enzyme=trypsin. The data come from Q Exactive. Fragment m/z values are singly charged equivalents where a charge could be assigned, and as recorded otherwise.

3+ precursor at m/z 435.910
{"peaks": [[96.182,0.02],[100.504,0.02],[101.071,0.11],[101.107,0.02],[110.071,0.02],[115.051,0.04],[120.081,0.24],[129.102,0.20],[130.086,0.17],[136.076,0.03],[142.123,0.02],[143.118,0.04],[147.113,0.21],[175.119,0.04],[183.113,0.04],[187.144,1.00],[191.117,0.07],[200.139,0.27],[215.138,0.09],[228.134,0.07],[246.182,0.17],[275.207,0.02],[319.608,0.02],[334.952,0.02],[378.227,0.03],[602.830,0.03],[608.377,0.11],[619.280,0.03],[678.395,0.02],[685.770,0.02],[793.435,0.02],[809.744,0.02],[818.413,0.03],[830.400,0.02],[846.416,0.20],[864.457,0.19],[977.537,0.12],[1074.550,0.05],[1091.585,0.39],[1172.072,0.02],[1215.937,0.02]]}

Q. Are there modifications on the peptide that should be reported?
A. No, none.

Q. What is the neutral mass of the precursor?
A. Taking the proton mass 1.00728 off the m/z and then multiplying by 3 gives 1304.708 Da.

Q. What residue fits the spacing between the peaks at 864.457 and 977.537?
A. Gap: 113.080 | Match: leucine or isoleucine (L/I) | Residue mass: 113.084

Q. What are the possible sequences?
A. TINLADRFEVK
ID confidence: firm, 99%

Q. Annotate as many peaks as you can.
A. 101.107 -> imm(K) | 120.081 -> imm(F) | 129.102 -> y1-H2O | 130.086 -> y1-NH3 | 147.113 -> y1 | 187.144 -> a2 | 200.139 -> int IN-CO | 215.138 -> b2 | 228.134 -> int IN | 246.182 -> y2 | 678.395 -> y5 | 864.457 -> y7 | 977.537 -> y8 | 1074.550 -> y9-NH3 | 1091.585 -> y9

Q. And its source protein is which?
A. Pre-mRNA-processing factor 19 (NEMVEDRAFT_v1g199033, A7RLW2), residues 433 to 443.